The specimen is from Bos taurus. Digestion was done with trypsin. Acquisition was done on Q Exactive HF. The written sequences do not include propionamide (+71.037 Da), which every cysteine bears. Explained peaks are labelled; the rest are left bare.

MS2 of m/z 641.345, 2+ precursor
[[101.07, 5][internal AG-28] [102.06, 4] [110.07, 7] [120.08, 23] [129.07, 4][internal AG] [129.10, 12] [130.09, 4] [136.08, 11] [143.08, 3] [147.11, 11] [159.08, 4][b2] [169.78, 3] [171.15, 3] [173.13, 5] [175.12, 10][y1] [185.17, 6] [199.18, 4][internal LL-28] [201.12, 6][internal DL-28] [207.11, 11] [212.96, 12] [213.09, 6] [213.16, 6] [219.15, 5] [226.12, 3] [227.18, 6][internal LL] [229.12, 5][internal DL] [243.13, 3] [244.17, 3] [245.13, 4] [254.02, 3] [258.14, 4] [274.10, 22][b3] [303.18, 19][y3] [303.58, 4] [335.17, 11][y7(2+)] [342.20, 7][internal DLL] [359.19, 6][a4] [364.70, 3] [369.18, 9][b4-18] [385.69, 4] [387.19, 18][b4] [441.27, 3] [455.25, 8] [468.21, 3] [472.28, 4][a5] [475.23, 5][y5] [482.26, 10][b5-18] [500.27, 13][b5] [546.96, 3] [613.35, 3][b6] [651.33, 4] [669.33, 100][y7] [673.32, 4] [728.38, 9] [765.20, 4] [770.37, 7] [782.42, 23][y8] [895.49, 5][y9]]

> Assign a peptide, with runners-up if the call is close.
SADLLLPPGDAGR (near certain, 99%)

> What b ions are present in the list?
b2, b3, b4, b5 and b6.

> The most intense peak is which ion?
The peak at m/z 669.33 comes from y7, that is, the last 7 residues (PPGDAGR), charge 1+.